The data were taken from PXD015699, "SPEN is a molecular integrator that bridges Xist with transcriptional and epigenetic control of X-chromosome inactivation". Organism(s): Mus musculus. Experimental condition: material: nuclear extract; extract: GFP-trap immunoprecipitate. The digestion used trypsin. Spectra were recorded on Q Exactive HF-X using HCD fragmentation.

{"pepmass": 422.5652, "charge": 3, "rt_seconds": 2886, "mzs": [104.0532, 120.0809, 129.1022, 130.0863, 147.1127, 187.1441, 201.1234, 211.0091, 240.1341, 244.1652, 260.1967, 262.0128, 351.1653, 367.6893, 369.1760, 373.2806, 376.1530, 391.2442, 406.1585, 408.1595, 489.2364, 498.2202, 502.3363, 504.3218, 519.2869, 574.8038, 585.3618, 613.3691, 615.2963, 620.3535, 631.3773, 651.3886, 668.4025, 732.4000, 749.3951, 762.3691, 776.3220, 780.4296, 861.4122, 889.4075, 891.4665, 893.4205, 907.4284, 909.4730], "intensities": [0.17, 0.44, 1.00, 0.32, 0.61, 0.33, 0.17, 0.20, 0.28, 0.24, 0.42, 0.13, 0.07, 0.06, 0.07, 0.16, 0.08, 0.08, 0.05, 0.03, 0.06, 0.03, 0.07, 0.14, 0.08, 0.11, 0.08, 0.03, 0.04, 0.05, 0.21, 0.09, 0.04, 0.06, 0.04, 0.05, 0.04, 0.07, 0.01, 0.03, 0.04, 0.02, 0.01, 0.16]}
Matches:
#1 VEKEEFMILK (very strong, 99%)
Chemical formula: C58H96N12O17S
Calculated mass: 1264.6737 Da
Precursor mass error: +0.0 ppm
Cleavages seen: 8 of 9
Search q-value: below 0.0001
Source protein: Steroid hormone receptor ERR2 (Esrrb, Q61539)
Residues: 336-345
Taxon: Mus musculus
Residues the ladder does not order: V1-E2
Peak assignments: 104.05 (M immonium), 120.08 (F immonium), 129.10 (y1-H2O), 130.09 (y1-NH3), 147.11 (y1), 187.14 (y3++), 201.12 (a2), 260.20 (y2), 373.28 (y3), 406.16 (internal EEF), 408.16 (internal EFM), 504.32 (y4), 519.29 (y8++), 574.80 (y9-H2O++), 615.30 (b5), 651.39 (y5), 762.37 (b6), 780.43 (y6), 891.47 (y7-H2O), 909.47 (y7)